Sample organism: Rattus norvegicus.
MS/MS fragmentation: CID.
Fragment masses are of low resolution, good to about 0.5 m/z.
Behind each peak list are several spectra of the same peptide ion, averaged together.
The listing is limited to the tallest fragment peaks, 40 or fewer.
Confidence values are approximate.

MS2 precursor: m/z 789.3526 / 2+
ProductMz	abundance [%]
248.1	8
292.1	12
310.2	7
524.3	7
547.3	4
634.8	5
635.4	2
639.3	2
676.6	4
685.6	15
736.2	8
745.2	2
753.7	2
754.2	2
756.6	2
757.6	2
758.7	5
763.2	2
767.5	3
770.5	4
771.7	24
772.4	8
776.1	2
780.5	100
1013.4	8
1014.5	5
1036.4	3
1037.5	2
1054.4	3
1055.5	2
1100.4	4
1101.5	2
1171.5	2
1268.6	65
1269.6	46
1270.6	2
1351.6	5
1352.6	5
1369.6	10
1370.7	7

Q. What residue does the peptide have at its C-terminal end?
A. Arginine [R].

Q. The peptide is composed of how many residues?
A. The peptide has 14 residues.

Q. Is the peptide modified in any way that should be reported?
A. None.

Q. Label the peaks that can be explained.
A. 524.3 is y4; 639.3 is y5; 1013.4 is y8; 1100.4 is y9; 1171.5 is y10; 1268.6 is y11; 634.8 is y11++; 1369.6 is y12; 685.6 is y12++; 310.2 is b3; 1054.4 is b10; 736.2 is y6-NH3; 1351.6 is y12-H2O; 292.1 is b3-H2O; 547.3 is b6-H2O; 1036.4 is b10-H2O; 780.5 is parent-H2O++; 1014.5 is y8 13C; 1055.5 is b10 13C; 1101.5 is y9 13C; 1269.6 is y11 13C; 1370.7 is y12 13C

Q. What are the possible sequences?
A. AHTPASPYNDYEGR
P(correct): 99%

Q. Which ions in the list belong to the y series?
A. y4, y5, y8, y9, y10, y11 and y12.

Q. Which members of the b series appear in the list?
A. b3 and b10.

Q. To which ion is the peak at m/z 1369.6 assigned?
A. m/z 1369.6 is y12: the last 12 residues (TPASPYNDYEGR), charge 1+.